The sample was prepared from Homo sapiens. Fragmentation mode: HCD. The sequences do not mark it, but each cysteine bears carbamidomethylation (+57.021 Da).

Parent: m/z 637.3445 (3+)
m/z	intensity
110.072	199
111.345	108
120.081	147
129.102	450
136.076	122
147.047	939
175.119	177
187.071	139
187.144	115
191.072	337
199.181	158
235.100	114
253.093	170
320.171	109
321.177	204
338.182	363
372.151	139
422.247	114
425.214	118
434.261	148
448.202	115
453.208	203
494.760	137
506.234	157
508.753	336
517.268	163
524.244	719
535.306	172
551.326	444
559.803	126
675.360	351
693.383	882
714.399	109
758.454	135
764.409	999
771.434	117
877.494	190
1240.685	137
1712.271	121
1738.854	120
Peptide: KFRQDLMNIAGTTLSSK
Confidence in the match: 90%
Modifications: none | Chemical formula: C82H140N24O26S | Precursor mass error: +1.3 ppm | Explained intensity: 44% | Bonds covered: 7 of 16 | Protein match: T-complex protein 1 subunit beta (CCT2, P78371) | Residues: 154-170 | Protein's organism: Homo sapiens | Measured neutral mass: 1909.012 Da
Ion assignments: 120.081 -> F immonium | 129.102 -> y1-H2O | 321.177 -> y3 | 338.182 -> b5(2+) | 434.261 -> y4 | 508.753 -> b8-NH3(2+) | 517.268 -> b8(2+) | 535.306 -> y5 | 675.360 -> b5 | 693.383 -> y7 | 764.409 -> y8 | 877.494 -> y9